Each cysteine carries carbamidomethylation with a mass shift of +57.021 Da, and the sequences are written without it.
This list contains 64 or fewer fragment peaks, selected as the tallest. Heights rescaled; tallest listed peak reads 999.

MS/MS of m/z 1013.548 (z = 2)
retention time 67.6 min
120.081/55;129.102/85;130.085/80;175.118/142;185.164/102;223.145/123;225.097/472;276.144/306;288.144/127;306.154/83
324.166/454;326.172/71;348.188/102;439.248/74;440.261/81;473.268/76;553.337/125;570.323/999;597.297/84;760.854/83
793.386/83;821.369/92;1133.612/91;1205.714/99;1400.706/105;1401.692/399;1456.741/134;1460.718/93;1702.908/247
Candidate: HSVPDEGVPLLAQLPPTAGK
Assignment confidence: very likely, 90%
Also possible: none
PTMs: none
Theoretical neutral mass: 2025.0895 Da
Intensity explained: 56%
Backbone bonds with an ion: 5 of 19
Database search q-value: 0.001
Protein match: Tuftelin-interacting protein 11 (Tfip11, Q9ERA6)
Precursor neutral mass: 2025.081 Da
Order not fixed by the main ion series: H1-S2, P4-V8, P9-L14, P16-K20
Fragment ions: y6 570.323 | b2 225.097 | b3 324.166 | y17 1702.908 | b14 1456.741 | y12 1205.714 | b8 821.369 | y1-H2O 129.102 | b3-H2O 306.154 | y1-NH3 130.085 | y5 473.268

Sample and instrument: organism=Mus musculus. Sample conditions: material: male germ cells; fraction: fraction 3. The proteins underwent trypsin digestion. The peptide ions were fragmented by HCD; the mass spectrometer was Q Exactive HF.